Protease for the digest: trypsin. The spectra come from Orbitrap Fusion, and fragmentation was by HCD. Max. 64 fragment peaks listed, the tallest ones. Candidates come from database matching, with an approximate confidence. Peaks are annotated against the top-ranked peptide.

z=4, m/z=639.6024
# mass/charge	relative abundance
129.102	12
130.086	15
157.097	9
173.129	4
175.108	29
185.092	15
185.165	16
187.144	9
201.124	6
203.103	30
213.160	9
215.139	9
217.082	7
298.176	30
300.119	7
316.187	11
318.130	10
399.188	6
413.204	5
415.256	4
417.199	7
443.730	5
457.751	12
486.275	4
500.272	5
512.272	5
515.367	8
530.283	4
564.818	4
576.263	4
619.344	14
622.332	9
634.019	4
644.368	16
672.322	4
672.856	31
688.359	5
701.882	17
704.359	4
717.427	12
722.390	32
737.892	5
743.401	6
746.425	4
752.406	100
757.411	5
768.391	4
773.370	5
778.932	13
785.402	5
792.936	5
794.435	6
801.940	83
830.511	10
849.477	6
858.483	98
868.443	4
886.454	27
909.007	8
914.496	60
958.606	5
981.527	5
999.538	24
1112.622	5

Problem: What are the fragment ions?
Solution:
mz,ion
576.26,y5+
704.36,y6+ +K
914.50,y8+ +PL
457.75,y8++
564.82,y10++ +TI
622.33,y11++ +D
672.86,y12++ +T
722.39,y13++ +V
778.93,y14++ +I
215.14,b2+ +IT
757.41,b7+
886.45,b8+ +E
443.73,b8++
999.54,b9+ +L
500.27,b9++
1112.62,b10+ +I
129.10,y1-H2O+
130.09,y1-NH3+
512.27,b5-NH3+
868.44,b8-H2O+
981.53,b9-H2O+
187.14,a2+
300.12,internal TDT-H2O
318.13,internal TDT
417.20,internal VTDT

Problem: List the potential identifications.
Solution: ITKGELDELIVTDTIPLKEANDK (99%)

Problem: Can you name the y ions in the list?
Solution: y5, y6, y8, y10, y11, y12, y13 and y14.